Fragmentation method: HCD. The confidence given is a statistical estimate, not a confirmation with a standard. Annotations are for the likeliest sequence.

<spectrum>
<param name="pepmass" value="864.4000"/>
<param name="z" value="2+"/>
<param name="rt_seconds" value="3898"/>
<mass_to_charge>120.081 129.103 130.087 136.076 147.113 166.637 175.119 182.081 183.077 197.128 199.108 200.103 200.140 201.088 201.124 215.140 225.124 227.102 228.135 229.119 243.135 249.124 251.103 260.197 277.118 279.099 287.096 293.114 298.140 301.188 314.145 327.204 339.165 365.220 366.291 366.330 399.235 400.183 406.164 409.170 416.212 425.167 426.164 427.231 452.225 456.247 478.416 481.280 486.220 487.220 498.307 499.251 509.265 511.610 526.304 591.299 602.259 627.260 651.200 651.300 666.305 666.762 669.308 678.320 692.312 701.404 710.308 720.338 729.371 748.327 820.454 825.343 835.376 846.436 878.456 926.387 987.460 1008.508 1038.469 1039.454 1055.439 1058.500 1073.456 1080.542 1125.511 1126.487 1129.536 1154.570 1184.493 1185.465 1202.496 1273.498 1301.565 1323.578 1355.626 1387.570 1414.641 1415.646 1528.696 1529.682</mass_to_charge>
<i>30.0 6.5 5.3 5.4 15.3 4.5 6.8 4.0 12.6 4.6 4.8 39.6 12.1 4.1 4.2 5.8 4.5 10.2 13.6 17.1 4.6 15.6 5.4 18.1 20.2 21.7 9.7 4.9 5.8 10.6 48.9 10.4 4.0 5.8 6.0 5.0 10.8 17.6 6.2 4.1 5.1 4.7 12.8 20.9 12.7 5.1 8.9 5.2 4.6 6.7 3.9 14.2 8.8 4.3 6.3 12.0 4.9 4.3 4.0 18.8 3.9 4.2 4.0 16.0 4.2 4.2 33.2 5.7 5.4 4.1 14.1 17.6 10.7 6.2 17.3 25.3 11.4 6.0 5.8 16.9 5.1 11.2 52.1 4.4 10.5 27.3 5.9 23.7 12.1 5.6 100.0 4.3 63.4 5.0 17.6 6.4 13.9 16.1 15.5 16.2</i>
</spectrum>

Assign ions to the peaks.
175.12 (y1 +R), 452.23 (y4 +GYG), 710.31 (y6 +EE), 825.34 (y7 +D), 926.39 (y8 +T), 1073.46 (y9 +F), 1202.50 (y10 +E), 1301.57 (y11 +V), 1414.64 (y12 +L), 1528.70 (y13 +N), 200.10 (b2 +AQ), 314.15 (b3 +N), 427.23 (b4 +L), 526.30 (b5 +V), 1055.44 (y9-H2O), 1184.49 (y10-H2O), 1185.47 (y10-NH3), 183.08 (b2-NH3), 399.24 (a4), 498.31 (a5), 200.14 (int. NL-CO), 201.12 (int. VE-CO), 228.14 (int. NL), 229.12 (int. VE), 249.12 (int. FT), 277.12 (int. EF), 327.20 (int. NLV), 456.25 (int. NLVE), 120.08 (imm F), 136.08 (imm Y), 1415.65 (y12 iso1)

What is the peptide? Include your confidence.
AQNLVEFTDEEGYGR
Certainty: 99%

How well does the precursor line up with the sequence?
Using the theoretical m/z of 864.3972, one obtains an error of +3.2 ppm.

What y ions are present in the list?
y1, y4, y6, y7, y8, y9, y10, y11, y12 and y13.

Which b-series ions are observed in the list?
b2, b3, b4 and b5.